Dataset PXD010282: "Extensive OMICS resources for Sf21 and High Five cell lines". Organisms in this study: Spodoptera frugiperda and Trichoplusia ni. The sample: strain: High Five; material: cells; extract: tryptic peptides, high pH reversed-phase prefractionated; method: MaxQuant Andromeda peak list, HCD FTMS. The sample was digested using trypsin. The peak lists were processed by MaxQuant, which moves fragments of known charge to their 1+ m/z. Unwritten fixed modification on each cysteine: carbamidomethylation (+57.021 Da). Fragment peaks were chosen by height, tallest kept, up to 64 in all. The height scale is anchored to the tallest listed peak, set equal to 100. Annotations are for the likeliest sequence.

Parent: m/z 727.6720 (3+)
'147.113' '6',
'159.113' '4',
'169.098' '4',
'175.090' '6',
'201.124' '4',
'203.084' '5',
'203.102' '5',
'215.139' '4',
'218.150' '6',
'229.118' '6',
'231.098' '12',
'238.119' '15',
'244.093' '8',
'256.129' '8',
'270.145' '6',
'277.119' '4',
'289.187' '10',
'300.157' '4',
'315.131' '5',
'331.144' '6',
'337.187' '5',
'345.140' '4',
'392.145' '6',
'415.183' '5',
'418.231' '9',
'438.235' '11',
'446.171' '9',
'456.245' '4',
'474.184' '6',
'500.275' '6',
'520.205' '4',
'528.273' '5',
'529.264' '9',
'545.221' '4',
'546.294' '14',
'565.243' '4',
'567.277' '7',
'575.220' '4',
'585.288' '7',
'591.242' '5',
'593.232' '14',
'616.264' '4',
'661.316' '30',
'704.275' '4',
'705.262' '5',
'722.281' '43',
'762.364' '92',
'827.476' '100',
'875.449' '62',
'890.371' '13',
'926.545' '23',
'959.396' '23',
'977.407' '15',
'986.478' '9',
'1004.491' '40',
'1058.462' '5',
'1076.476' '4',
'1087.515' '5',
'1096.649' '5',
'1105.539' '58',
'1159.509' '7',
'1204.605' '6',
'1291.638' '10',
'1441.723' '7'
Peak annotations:
| m/z | ion |
|---|---|
| 147.113 | y1 |
| 169.098 | internal-PA |
| 175.090 | a2 |
| 201.124 | y2-NH3 |
| 203.084 | b2 |
| 203.102 | internal-TE-CO |
| 215.139 | internal-IT |
| 218.150 | y2 |
| 231.098 | internal-TE |
| 238.119 | internal-PAS-H2O |
| 244.093 | internal-QD |
| 256.129 | internal-PAS |
| 277.119 | internal-FE |
| 289.187 | y3 |
| 315.131 | internal-AQD |
| 331.144 | b3 |
| 345.140 | internal-TDQ |
| 392.145 | internal-DFE |
| 418.231 | y4 |
| 446.171 | b4 |
| 456.245 | internal-PASVT |
| 474.184 | internal-TDQE |
| 520.205 | internal-QDFE |
| 528.273 | y5-H2O |
| 529.264 | y5-NH3 |
| 546.294 | y5 |
| 585.288 | internal-PASVTE |
| 661.316 | y6 |
| 704.275 | b6-H2O |
| 705.262 | b6-NH3 |
| 722.281 | b6 |
| 762.364 | y7 |
| 875.449 | y8 |
| 890.371 | b8 |
| 959.396 | b9-H2O |
| 977.407 | b9 |
| 986.478 | y9-H2O |
| 1004.491 | y9 |
| 1058.462 | b10-H2O |
| 1076.476 | b10 |
| 1105.539 | y10 |
| 1159.509 | b11-H2O |
| 1204.605 | y11 |
| 1291.638 | y12 |
| 1441.723 | y14-H2O |
Peptide: MAQDFEPASVTEITDQEAAK
Probability: 99%
Also possible: none
PTMs: none | Mass error: -0.1 ppm | Intensity explained: 73% | Backbone bonds with an ion: 16 of 19 | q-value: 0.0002 | From protein: Nuclear migration protein nudC (LOC113494922, A0A7E5VLS0) | Location: 94-113 | Taxon: Trichoplusia ni | Precursor neutral mass: 2179.994 Da